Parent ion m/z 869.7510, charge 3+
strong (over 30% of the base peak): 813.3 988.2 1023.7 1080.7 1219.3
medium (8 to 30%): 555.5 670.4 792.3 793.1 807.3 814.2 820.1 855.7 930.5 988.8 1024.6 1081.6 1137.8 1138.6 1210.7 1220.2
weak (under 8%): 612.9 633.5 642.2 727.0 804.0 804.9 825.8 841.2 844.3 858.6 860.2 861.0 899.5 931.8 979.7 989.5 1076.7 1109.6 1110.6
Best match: AVYNNADIYMLDDPLSAVDSHVGK
Reliability: 99%
Modified residues: none | Molecular formula: C114H175N29O39S | Monoisotopic mass: 2606.2323 Da | Precursor error: -0.4 ppm | Backbone bonds with an ion: 13 of 23 | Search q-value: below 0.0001 | Neutral mass: 2606.231 Da | Residues the ladder does not order: A1-V2, I8-Y9, P14-L15, S16-V18, D19-K24
Matched peaks:
555.5 → y11 2+
612.9 → y12 2+
633.5 → b6
642.2 → y6
670.4 → y13 2+
727.0 → y14 2+
792.3 → y15 2+
813.3 → y22 3+
844.3 → b8-NH3
899.5 → y9
930.5 → y17 2+
988.2 → y18 2+
1023.7 → y19 2+
1080.7 → y20 2+
1109.6 → y11
1137.8 → y21 2+
1219.3 → y22 2+

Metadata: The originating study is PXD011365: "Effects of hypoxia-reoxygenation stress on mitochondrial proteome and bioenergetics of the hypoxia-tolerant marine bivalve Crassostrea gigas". Source organism: Magallana gigas. Experimental condition: material: gill mitochondria; extract: phosphoprotein-enriched mitochondrial proteins. Digested with trypsin. Fragments were measured at unit resolution, so match them within 0.5 m/z.